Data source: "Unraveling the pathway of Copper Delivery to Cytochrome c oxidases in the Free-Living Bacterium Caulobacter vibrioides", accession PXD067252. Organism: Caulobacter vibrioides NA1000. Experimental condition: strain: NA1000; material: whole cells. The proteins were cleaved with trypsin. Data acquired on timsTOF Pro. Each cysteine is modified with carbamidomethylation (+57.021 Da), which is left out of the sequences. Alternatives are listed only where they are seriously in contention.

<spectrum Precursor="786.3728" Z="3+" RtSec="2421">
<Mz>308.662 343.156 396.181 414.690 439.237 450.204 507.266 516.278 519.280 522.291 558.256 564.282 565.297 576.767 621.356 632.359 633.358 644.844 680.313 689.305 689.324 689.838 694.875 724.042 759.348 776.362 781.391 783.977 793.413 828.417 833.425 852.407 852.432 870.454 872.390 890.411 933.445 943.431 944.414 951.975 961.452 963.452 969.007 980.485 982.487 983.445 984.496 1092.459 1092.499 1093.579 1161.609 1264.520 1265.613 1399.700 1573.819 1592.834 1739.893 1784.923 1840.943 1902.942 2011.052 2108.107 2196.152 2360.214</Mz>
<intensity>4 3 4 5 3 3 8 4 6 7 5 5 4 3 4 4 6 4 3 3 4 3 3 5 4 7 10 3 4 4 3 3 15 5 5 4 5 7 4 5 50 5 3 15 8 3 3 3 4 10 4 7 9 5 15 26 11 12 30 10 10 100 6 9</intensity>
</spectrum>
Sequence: HALANGPDNAMGDIQACVDFLK [confident]
Modifications: only the fixed ones
Chemical formula: C100H157N29O33S2
Calculated mass: 2356.0940 Da
Bonds covered: 12 of 21
Species: Caulobacter vibrioides
Observed mass: 2356.097 Da
Stretches of unproven order: H1-N5, P7-D8, G12-D13, D19-K22
Marked peaks:
* 522.291 = y4
* 621.356 = y5
* 781.391 = y6
* 852.432 = y7
* 980.485 = y8
* 1093.579 = y9
* 1265.613 = y11
* 507.266 = b5
* 564.282 = b6
* 776.362 = b8
* 890.411 = b9
* 961.452 = b10
* 1092.499 = b11
* 1264.520 = b13
* 689.305 = b14++
* 963.452 = y8-NH3
* 689.838 = y12-H2O++
* 759.348 = b8-NH3
* 872.390 = b9-H2O
* 943.431 = b10-H2O
* 944.414 = b10-NH3
* 680.313 = b14-H2O++